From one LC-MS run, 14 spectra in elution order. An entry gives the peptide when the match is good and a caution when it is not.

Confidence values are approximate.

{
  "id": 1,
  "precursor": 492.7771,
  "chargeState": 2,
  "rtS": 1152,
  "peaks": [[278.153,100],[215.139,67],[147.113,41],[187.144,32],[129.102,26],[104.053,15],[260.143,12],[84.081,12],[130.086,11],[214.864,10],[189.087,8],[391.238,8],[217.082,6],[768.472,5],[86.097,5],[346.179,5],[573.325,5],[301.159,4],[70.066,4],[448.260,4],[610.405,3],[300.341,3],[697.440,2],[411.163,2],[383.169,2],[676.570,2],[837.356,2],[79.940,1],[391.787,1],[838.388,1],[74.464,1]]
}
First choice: SEASPRPLK (confidence 0.80); other (confidence 0.20)
Precursor neutral mass: 983.540 Da
Fragment ions:
| m/z | ion |
|---|---|
| 70.066 | imm P |
| 84.081 | imm K-NH3 |
| 86.097 | imm L/I |
| 129.102 | y1-H2O |
| 130.086 | y1-NH3 |
| 147.113 | y1 |
| 189.087 | a2 |
| 217.082 | b2 |
| 610.405 | y5 |
| 697.440 | y6 |
| 768.472 | y7 |

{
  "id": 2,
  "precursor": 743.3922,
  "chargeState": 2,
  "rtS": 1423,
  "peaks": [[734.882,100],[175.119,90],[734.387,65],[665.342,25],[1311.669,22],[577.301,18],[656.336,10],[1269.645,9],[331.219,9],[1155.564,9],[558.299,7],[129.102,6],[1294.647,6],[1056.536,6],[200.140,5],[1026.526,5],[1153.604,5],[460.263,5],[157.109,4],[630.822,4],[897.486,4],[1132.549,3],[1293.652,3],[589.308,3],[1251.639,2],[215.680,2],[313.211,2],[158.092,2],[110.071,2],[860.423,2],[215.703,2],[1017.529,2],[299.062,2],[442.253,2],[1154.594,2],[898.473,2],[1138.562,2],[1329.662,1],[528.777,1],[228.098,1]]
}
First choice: unknown
Precursor neutral mass: 1484.770 Da

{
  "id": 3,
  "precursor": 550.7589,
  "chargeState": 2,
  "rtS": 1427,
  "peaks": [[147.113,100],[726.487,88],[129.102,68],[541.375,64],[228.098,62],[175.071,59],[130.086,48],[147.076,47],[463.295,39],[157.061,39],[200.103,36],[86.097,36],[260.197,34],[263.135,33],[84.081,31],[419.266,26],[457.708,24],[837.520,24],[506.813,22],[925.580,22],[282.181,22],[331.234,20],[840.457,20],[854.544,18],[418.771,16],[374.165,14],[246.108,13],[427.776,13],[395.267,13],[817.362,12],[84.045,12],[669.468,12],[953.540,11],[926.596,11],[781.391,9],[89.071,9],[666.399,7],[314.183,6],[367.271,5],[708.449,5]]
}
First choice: no reliable match
Precursor neutral mass: 1099.503 Da
Seems to contain ions of: SSAQGKPLALK/2 at m/z 550.33, with y1 147.113, b2 175.071, b3 246.108, y2 260.197, y3 331.234, b4 374.165, y5 541.375, y6 669.468, y7 726.487, b9 840.457, y8 854.544, y9 925.580, b10 953.540

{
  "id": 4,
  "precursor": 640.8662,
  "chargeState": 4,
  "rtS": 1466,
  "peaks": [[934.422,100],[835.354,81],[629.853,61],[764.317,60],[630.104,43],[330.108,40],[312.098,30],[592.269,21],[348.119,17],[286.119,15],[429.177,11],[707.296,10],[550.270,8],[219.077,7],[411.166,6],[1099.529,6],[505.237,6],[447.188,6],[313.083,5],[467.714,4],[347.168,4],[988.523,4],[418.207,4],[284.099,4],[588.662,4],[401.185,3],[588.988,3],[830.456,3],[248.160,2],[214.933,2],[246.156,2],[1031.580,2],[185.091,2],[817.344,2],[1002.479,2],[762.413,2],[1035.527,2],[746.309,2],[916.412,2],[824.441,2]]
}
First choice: no reliable match
Precursor neutral mass: 2559.436 Da

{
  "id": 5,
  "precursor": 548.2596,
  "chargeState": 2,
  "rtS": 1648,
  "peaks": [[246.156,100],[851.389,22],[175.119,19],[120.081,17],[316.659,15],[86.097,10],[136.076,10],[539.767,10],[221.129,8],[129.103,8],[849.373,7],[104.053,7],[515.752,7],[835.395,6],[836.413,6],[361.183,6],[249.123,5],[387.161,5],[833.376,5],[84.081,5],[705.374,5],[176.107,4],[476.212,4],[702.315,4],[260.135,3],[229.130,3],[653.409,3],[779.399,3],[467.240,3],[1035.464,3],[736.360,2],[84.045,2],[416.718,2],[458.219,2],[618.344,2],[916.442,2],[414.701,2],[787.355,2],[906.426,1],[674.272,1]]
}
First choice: none found
Precursor neutral mass: 1094.505 Da

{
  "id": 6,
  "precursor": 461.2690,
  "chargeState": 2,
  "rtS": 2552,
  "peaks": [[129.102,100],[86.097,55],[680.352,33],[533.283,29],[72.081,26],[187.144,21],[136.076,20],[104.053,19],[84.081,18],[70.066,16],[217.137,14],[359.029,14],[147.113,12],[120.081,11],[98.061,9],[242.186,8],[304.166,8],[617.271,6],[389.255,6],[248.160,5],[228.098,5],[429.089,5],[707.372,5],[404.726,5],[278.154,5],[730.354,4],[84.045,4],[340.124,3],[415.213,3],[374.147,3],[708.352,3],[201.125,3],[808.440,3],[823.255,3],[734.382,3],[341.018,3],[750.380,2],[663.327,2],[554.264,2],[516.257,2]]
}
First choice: unidentified
Precursor neutral mass: 920.523 Da

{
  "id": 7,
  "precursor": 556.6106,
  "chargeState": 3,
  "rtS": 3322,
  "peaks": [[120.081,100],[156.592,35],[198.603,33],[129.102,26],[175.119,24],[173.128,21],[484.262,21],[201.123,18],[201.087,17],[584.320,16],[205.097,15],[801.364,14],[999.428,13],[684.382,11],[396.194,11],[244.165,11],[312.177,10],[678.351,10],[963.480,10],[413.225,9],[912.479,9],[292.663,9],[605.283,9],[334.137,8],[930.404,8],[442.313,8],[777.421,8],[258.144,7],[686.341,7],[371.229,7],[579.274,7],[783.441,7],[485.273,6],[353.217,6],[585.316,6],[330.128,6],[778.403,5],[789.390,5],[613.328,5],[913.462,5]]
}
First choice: none found
Precursor neutral mass: 1666.810 Da

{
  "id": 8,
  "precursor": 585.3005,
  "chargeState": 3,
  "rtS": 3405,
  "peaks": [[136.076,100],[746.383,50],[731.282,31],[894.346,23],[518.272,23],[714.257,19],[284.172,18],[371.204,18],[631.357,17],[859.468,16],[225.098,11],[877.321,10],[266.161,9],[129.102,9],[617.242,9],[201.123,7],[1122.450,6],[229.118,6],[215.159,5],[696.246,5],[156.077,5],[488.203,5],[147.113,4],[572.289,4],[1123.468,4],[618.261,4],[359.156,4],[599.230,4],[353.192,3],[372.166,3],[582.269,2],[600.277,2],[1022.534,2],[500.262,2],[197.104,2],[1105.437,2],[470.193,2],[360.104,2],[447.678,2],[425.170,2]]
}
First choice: unknown
Precursor neutral mass: 1752.880 Da
Seems to contain ions of: KDDEENYLDLFSHK/3 at m/z 584.94, with y1 147.113, y2 284.172, b3 359.156, y3 371.204, y4 518.272, b5 617.242, y5 631.357, b6 731.282, y6 746.383, y7 859.468, b7 894.346, y8 1022.534

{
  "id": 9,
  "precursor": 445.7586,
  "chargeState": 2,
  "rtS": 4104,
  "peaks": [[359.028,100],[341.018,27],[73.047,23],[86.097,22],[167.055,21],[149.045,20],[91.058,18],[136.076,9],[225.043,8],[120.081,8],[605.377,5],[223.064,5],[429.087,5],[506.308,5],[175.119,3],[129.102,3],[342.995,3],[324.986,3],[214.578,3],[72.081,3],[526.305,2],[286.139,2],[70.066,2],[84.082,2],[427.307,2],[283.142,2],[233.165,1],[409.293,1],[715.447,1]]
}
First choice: DGIVFALR (confidence 0.65); other (confidence 0.35)
Precursor neutral mass: 889.503 Da
Fragment ions:
| m/z | ion |
|---|---|
| 72.081 | imm V |
| 86.097 | imm L/I |
| 120.081 | imm F |
| 175.119 | y1 |
| 286.139 | b3 |
| 506.308 | y4 |
| 605.377 | y5 |

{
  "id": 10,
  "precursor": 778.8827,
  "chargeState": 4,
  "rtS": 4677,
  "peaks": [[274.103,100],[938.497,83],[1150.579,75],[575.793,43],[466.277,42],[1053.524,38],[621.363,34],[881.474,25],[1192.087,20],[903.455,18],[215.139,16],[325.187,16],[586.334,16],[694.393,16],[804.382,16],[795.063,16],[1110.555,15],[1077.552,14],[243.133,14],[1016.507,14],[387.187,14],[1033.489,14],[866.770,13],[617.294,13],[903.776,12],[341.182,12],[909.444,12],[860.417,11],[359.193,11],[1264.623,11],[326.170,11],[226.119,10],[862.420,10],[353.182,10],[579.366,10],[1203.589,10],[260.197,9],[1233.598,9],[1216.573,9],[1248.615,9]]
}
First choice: unknown
Precursor neutral mass: 3111.502 Da

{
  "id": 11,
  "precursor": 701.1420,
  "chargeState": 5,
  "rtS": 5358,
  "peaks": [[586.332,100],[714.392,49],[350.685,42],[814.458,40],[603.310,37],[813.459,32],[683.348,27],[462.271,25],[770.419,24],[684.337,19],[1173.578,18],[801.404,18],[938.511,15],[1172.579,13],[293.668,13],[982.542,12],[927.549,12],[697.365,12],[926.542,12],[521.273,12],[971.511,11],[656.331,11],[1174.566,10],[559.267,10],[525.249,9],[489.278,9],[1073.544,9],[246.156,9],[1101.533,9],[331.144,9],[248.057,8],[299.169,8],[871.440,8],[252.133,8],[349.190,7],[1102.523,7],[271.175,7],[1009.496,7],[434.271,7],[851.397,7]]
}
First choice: not identified
Precursor neutral mass: 3500.674 Da

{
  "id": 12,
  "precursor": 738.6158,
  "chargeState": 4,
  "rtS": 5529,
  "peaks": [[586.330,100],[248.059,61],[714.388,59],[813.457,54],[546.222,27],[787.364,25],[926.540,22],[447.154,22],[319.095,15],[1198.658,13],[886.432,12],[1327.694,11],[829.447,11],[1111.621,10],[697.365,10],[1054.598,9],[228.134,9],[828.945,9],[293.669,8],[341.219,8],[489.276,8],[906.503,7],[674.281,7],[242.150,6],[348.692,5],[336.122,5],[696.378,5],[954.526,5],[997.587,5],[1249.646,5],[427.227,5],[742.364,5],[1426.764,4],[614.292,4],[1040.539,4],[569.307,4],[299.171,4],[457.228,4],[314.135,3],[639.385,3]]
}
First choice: no confident match
Precursor neutral mass: 2950.434 Da

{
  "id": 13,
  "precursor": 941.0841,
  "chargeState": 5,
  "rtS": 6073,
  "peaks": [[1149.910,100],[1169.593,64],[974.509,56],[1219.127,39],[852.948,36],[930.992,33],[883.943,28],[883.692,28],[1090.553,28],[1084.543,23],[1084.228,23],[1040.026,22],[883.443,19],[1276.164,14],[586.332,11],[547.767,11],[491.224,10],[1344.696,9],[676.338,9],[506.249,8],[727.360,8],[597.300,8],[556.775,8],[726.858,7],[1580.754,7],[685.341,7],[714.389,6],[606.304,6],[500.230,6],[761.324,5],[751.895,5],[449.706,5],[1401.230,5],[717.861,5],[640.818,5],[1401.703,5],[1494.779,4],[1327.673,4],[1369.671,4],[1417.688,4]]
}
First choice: not identified
Precursor neutral mass: 4700.384 Da

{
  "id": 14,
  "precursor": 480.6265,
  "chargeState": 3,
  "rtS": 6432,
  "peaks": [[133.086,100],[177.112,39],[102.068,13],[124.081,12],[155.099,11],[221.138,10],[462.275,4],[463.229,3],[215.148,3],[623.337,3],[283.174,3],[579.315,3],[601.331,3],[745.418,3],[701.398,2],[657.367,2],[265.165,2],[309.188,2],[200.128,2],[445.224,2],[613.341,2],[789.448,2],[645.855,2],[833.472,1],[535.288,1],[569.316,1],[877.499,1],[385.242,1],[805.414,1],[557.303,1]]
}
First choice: no reliable match
Precursor neutral mass: 1438.858 Da

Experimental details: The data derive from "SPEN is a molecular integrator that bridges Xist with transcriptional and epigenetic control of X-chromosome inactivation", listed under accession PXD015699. The biological source of the sample is Mus musculus. Recorded for this sample: material: nuclear extract; extract: GFP-trap immunoprecipitate. The digest was prepared with trypsin. Spectra were recorded on Q Exactive HF-X using HCD fragmentation.